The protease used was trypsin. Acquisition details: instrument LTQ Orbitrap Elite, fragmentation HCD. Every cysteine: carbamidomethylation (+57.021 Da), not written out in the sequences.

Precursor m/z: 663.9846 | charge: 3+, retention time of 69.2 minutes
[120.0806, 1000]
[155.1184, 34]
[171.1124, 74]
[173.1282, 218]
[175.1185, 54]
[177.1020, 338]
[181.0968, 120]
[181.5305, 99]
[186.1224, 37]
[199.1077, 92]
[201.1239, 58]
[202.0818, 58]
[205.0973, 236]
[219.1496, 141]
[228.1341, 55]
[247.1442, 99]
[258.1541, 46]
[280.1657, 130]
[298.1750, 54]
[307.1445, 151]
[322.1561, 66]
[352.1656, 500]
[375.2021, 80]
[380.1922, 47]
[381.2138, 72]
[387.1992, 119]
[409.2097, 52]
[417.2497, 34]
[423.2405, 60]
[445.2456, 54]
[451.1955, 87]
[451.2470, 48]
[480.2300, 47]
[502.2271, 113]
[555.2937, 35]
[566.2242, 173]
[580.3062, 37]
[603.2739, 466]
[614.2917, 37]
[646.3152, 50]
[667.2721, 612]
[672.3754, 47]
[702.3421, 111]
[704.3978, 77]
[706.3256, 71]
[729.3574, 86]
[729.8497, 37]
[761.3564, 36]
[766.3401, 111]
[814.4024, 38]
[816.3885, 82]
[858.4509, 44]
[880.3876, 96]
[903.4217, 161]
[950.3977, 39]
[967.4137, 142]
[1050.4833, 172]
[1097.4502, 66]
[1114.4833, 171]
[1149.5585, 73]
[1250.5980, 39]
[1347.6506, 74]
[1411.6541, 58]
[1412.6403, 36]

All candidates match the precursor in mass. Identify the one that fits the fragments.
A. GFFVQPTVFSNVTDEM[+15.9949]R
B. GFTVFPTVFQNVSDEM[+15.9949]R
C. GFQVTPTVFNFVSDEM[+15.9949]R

Answer: A

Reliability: firm, 99%
Assignments: {"175.1185": "y1", "322.1561": "y2", "451.1955": "y3", "566.2242": "y4", "667.2721": "y5", "766.3401": "y6", "880.3876": "y7", "967.4137": "y8", "1114.4833": "y9", "1411.6541": "y12", "706.3256": "y12++", "205.0973": "b2", "352.1656": "b3", "258.1541": "y2-CH4SO", "387.1992": "y3-CH4SO", "502.2271": "y4-CH4SO", "603.2739": "y5-CH4SO", "702.3421": "y6-CH4SO", "816.3885": "y7-CH4SO", "903.4217": "y8-CH4SO", "1050.4833": "y9-CH4SO", "1097.4502": "y9-NH3", "1149.5585": "y10-CH4SO", "1250.5980": "y11-CH4SO", "1347.6506": "y12-CH4SO", "761.3564": "y13-H2O++", "858.4509": "b8-H2O", "177.1020": "a2", "171.1124": "int. PT-CO", "173.1282": "int. TV-CO", "181.0968": "int. PT-H2O", "199.1077": "int. PT", "201.1239": "int. TV", "202.0818": "int. SN", "219.1496": "int. FV-CO", "228.1341": "int. VQ", "247.1442": "int. FV", "280.1657": "int. PTV-H2O", "298.1750": "int. PTV", "375.2021": "int. FVQ", "445.2456": "int. PTVF", "646.3152": "int. PTVFSN", "120.0806": "imm F"}